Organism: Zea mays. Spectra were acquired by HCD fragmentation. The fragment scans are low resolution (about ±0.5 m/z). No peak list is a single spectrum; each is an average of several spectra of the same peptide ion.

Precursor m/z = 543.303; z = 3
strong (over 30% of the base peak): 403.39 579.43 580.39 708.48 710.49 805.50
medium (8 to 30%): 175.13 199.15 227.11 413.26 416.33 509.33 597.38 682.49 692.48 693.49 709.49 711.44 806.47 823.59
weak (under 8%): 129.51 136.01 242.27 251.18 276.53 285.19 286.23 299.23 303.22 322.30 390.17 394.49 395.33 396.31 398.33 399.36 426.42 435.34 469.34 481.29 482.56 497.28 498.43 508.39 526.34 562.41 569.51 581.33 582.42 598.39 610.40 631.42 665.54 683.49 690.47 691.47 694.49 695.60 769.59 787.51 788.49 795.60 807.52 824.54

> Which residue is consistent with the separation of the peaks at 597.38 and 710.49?
Difference 113.11, in line with leucine or isoleucine (L/I) (residue mass 113.08).

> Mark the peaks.
175.13,y(1)
303.22,y(2)
416.33,y(3)
579.43,y(4)
708.48,y(5)
805.50,y(6)
403.39,y(6)^2+
413.26,b(3)
526.34,b(4)
597.38,b(5)
710.49,b(6)
823.59,b(7)
285.19,y(2)-H2O
286.23,y(2)-NH3
398.33,y(3)-H2O
562.41,y(4)-NH3
690.47,y(5)-H2O
509.33,b(4)-NH3
692.48,b(6)-H2O
682.49,a(6)
580.39,y(4) isotope
598.39,b(5) isotope
709.49,y(5) isotope
711.44,b(6) isotope
806.47,y(6) isotope
824.54,b(7) isotope

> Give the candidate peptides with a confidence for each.
QFHLALLPEYLQR [very strong]

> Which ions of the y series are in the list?
y1, y2, y3, y4, y5 and y6.